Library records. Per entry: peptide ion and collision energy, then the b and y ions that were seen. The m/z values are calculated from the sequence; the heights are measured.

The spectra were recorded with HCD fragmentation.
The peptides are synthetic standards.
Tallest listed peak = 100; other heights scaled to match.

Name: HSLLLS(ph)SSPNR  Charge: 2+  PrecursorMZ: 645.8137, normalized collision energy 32
175.119   18 [y1]
225.098   100 [b2]
338.182   34 [b3]
386.215   17 [y3]
451.266   33 [b4]
473.247   8 [y4]
560.279   24 [y5]
564.350   9 [b5]
727.277   12 [y6]
953.445   7 [y8]
1066.529   17 [y9]
1153.561   11 [y10]

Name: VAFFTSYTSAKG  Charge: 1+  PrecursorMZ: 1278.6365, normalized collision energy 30
171.113   19 [b2]
204.134   52 [y2]
318.181   100 [b3]
362.203   23 [y4]
463.251   77 [y5]
566.297   28 [b5]
626.314   61 [y6]
653.329   36 [b6]
713.346   78 [y7]
814.394   63 [y8]
917.440   31 [b8]
961.463   35 [y9]

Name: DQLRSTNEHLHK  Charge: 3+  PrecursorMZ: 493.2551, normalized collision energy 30
147.113   56 [y1]
244.093   42 [b2]
267.661   9 [y4++]
284.172   44 [y2]
397.256   28 [y3]
408.204   7 [b7++]
513.278   9 [b4]
534.315   23 [y4]
541.255   86 [b9++]
561.294   26 [y9++]
597.797   37 [b10++]
600.310   21 [b5]
617.836   100 [y10++]
663.357   9 [y5]
666.326   67 [b11++]
701.358   28 [b6]
777.400   9 [y6]
815.401   26 [b7]
944.443   65 [b8]
1194.586   33 [b10]

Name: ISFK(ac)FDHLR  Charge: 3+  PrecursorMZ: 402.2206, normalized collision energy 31
175.119   23 [y1]
201.123   6 [b2]
213.135   4 [y3++]
270.648   1 [y4++]
288.203   14 [y2]
344.182   3 [y5++]
425.262   62 [y3]
429.235   48 [y6++]
502.769   21 [y7++]
540.289   38 [y4]
546.285   19 [y8++]
687.357   100 [y5]
857.463   55 [y6]

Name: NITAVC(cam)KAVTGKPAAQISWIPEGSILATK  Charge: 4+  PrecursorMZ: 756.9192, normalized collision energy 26
147.113   1 [y1]
228.134   7 [b2]
248.160   1 [y2]
319.198   1 [y3]
329.182   2 [b3]
400.219   2 [b4]
432.282   2 [y4]
458.261   50 [y9++]
499.287   4 [b5]
514.803   4 [y10++]
537.628   3 [b16+++]
604.333   3 [b18+++]
651.359   2 [y12++]
659.318   2 [b6]
689.419   6 [y7]
736.405   2 [b21+++]
741.909   1 [b15++]
787.413   2 [b7]
805.938   8 [b16++]
818.462   5 [y8]
858.450   3 [b8]
862.480   7 [b17++]
905.996   15 [b18++]
915.515   100 [y9]
957.519   9 [b9]
999.035   17 [b19++]
1028.599   4 [y10]
1055.578   6 [b20++]
1058.566   5 [b10]
1115.588   2 [b11]
1214.678   3 [y11]
1243.683   2 [b12]
1301.710   1 [y12]

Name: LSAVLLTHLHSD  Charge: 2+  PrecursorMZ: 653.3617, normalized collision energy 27
134.045   20 [y1]
201.123   23 [b2]
221.077   25 [y2]
272.160   25 [b3]
358.136   31 [y3]
371.229   57 [b4]
468.251   22 [y8++]
484.313   18 [b5]
543.327   30 [b10++]
553.304   44 [y10++]
586.843   37 [b11++]
596.820   30 [y11++]
608.279   16 [y5]
709.326   57 [y6]
822.410   63 [y7]
935.495   100 [y8]
948.588   18 [b9]
1105.600   21 [y10]

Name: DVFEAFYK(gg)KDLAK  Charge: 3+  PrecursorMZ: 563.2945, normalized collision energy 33
147.113   22 [y1]
215.103   29 [b2]
218.150   12 [y2]
331.234   13 [y3]
446.261   10 [y4]
490.282   17 [y7++]
563.816   35 [y8++]
574.356   18 [y5]
599.335   69 [y9++]
663.856   35 [y10++]
737.390   100 [y11++]
816.494   23 [y6]
979.557   27 [y7]
1126.625   13 [y8]
1197.663   16 [y9]